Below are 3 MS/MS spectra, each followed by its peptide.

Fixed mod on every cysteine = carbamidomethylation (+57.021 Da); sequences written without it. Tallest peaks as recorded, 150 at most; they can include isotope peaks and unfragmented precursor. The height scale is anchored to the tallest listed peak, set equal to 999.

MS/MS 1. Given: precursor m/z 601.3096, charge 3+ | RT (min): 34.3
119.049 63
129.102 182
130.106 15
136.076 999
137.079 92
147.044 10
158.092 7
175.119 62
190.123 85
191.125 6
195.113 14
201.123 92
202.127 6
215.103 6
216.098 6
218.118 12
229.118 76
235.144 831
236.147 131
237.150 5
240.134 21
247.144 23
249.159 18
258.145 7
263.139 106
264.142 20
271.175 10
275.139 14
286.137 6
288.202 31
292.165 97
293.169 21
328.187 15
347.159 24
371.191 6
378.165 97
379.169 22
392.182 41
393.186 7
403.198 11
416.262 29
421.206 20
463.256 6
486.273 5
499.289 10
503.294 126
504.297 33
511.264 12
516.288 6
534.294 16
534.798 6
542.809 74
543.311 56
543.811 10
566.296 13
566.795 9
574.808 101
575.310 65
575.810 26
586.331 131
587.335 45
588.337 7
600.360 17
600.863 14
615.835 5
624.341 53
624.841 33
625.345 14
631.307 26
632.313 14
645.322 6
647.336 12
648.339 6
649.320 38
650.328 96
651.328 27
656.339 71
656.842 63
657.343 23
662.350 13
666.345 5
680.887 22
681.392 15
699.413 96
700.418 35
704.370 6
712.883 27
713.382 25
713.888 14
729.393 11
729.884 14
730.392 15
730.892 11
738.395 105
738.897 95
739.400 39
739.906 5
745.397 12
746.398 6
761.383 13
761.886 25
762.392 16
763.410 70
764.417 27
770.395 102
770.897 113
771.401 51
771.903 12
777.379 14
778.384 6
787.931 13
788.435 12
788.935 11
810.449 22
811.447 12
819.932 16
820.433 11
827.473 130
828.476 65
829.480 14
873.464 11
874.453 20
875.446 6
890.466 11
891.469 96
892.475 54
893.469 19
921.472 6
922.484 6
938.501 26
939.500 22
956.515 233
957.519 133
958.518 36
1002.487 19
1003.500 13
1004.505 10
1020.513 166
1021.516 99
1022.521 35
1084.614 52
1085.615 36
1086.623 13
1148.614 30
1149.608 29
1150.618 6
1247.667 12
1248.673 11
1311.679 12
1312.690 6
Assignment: YVDLYKEQLM[+15.9949]SQIR [0.99]
Calculated monoisotopic mass: 1800.9080 Da | Bonds covered: 13 of 13 | Organism: Homo sapiens
Peak assignments:
175.119: y1
288.202: y2
416.262: y3
503.294: y4
650.328: y5
763.410: y6
891.469: y7
1020.513: y8
1148.614: y9
574.808: y9²⁺
1311.679: y10
656.339: y10²⁺
712.883: y11²⁺
770.395: y12²⁺
819.932: y13²⁺
263.139: b2
378.165: b3
158.092: y1-NH3
271.175: y2-NH3
586.331: y5-CH4SO
699.413: y6-CH4SO
745.397: y6-H2O
827.473: y7-CH4SO
873.464: y7-H2O
874.453: y7-NH3
956.515: y8-CH4SO
1084.614: y9-CH4SO
542.809: y9-CH4SO²⁺
566.296: y9-NH3²⁺
1247.667: y10-CH4SO
624.341: y10-CH4SO²⁺
647.336: y10-H2O²⁺
680.887: y11-CH4SO²⁺
704.370: y11-NH3²⁺
738.395: y12-CH4SO²⁺
761.383: y12-H2O²⁺
761.886: y12-NH3²⁺
787.931: y13-CH4SO²⁺
235.144: a2
201.123: internal DL-CO
215.103: internal VD
216.098: internal SQ
229.118: internal DL
240.134: internal KE-H2O
258.145: internal KE
292.165: internal YK
328.187: internal VDL
371.191: internal EQL
392.182: internal DLY
403.198: internal YKE-H2O
421.206: internal YKE
499.289: internal KEQL
534.294: internal LYKE
136.076: Imm-Y
137.079: Imm-Y+i
202.127: internal DL-CO+i
236.147: a2+i
237.150: a2+2i
264.142: b2+i
293.169: internal YK+i
379.169: b3+i
393.186: internal DLY+i
504.297: y4+i
543.311: y9-CH4SO²⁺+i
543.811: y9-CH4SO²⁺+2i
566.795: y9-NH3²⁺+i
575.310: y9²⁺+i
575.810: y9²⁺+2i
587.335: y5-CH4SO+i
588.337: y5-CH4SO+2i
624.841: y10-CH4SO²⁺+i
625.345: y10-CH4SO²⁺+2i
651.328: y5+i
656.842: y10²⁺+i
657.343: y10²⁺+2i
681.392: y11-CH4SO²⁺+i
700.418: y6-CH4SO+i
713.382: y11²⁺+i
713.888: y11²⁺+2i
738.897: y12-CH4SO²⁺+i
739.400: y12-CH4SO²⁺+2i
739.906: y12-CH4SO²⁺+3i
746.398: y6-H2O+i
762.392: y12-NH3²⁺+i
764.417: y6+i
770.897: y12²⁺+i
771.401: y12²⁺+2i
771.903: y12²⁺+3i
788.435: y13-CH4SO²⁺+i
788.935: y13-CH4SO²⁺+2i
820.433: y13²⁺+i
828.476: y7-CH4SO+i
829.480: y7-CH4SO+2i
892.475: y7+i
957.519: y8-CH4SO+i
958.518: y8-CH4SO+2i
1021.516: y8+i
1022.521: y8+2i
1085.615: y9-CH4SO+i
1086.623: y9-CH4SO+2i
1149.608: y9+i
1150.618: y9+2i
1248.673: y10-CH4SO+i
1312.690: y10+i

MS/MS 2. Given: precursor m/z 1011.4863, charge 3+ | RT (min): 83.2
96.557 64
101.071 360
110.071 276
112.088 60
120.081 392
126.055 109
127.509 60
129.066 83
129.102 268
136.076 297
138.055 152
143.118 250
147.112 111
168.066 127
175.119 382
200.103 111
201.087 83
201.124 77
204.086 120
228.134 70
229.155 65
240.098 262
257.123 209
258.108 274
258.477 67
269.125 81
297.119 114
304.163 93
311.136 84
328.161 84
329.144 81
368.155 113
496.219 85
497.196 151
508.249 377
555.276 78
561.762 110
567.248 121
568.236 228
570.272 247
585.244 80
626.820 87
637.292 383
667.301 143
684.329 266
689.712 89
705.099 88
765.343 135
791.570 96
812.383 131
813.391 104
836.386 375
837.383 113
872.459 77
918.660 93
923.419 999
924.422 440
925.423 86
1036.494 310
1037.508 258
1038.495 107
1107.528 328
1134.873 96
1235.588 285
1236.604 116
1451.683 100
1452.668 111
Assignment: QQGAEAVQAQQLAEGASEQALSAQEGFER picked at isotope +1 [0.90]
Calculated monoisotopic mass: 3030.4279 Da | Bonds covered: 14 of 28 | Organism: Homo sapiens
Peak assignments:
175.119: y1
304.163: y2
508.249: y4
637.292: y5
765.343: y6
836.386: y7
923.419: y8
1036.494: y9
1107.528: y10
1235.588: y11
1451.683: y13
257.123: b2
684.329: b7
812.383: b8
240.098: b2-NH3
297.119: b3-NH3
368.155: b4-NH3
496.219: b5-H2O
497.196: b5-NH3
567.248: b6-H2O
568.236: b6-NH3
667.301: b7-NH3
101.071: a1
129.066: internal GA
200.103: internal QA
201.087: internal AE
201.124: internal LS
228.134: internal VQ
258.108: internal EQ
311.136: internal EQA-H2O
328.161: internal QAQ
329.144: internal EQA
112.088: Imm-R-NH3
120.081: Imm-F
813.391: b8+i
837.383: y7+i
924.422: y8+i
925.423: y8+2i

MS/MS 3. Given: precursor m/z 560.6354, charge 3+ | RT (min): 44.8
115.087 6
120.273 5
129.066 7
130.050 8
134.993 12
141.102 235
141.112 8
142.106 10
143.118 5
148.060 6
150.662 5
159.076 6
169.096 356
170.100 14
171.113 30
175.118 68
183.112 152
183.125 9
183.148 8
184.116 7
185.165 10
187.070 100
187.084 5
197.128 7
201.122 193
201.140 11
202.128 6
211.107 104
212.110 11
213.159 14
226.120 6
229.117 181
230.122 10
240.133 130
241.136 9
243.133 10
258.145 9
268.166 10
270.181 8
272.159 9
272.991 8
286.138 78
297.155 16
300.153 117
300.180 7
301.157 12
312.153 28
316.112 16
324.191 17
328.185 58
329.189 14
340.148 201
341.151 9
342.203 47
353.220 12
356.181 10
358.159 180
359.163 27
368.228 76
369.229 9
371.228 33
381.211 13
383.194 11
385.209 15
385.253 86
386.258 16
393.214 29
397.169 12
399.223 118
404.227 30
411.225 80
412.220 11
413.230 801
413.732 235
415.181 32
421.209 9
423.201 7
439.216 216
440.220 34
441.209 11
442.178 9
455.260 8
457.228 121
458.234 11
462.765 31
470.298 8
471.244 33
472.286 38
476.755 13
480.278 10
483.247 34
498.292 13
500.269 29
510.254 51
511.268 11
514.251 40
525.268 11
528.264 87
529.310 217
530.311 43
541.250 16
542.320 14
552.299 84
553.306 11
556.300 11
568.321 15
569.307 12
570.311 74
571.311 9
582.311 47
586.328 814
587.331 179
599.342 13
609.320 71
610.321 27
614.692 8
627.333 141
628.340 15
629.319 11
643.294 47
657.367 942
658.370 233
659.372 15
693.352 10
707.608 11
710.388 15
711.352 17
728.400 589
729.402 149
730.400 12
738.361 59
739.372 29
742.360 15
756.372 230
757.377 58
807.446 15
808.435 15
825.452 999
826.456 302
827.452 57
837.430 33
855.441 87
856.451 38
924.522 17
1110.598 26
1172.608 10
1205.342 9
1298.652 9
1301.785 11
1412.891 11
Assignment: EVEVLGEVPAAGGSPLR [0.99]
Calculated monoisotopic mass: 1678.8890 Da | Bonds covered: 14 of 16 | Organism: Homo sapiens
Peak assignments:
175.118: y1
385.253: y3
472.286: y4
529.310: y5
586.328: y6
657.367: y7
728.400: y8
825.452: y9
413.230: y9²⁺
924.522: y10
462.765: y10²⁺
229.117: b2
358.159: b3
457.228: b4
570.311: b5
627.333: b6
756.372: b7
855.441: b8
368.228: y3-NH3
455.260: y4-NH3
568.321: y6-H2O
569.307: y6-NH3
710.388: y8-H2O
807.446: y9-H2O
808.435: y9-NH3
404.227: y9-H2O²⁺
211.107: b2-H2O
340.148: b3-H2O
439.216: b4-H2O
552.299: b5-H2O
609.320: b6-H2O
738.361: b7-H2O
837.430: b8-H2O
201.122: a2
542.320: a5
827.452: a8
129.066: internal AG
141.102: internal PA-CO
143.118: internal LG-CO
159.076: internal GE-CO
169.096: internal PA
171.113: internal LG
185.165: internal VL-CO
187.070: internal GE
197.128: internal VP
213.159: internal VL
240.133: internal PAA
268.166: internal VPA
270.181: internal VLG
286.138: internal GEV
297.155: internal PAAG
300.153: internal LGE
324.191: internal EVL-H2O
328.185: internal VEV
342.203: internal EVL
399.223: internal EVLG
441.209: internal PAAGGS
142.106: internal PA-CO+i
170.100: internal PA+i
202.128: a2+i
212.110: b2-H2O+i
230.122: b2+i
241.136: internal PAA+i
301.157: internal LGE+i
329.189: internal VEV+i
341.151: b3-H2O+i
359.163: b3+i
369.229: y3-NH3+i
386.258: y3+i
413.732: y9²⁺+i
440.220: b4-H2O+i
458.234: b4+i
530.311: y5+i
553.306: b5-H2O+i
571.311: b5+i
587.331: y6+i
610.321: b6-H2O+i
628.340: b6+i
658.370: y7+i
659.372: y7+2i
729.402: y8+i
730.400: y8+2i
757.377: b7+i
826.456: y9+i
856.451: b8+i

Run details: Derived from Homo sapiens. The proteins had been digested by trypsin. The fragmentation method was HCD.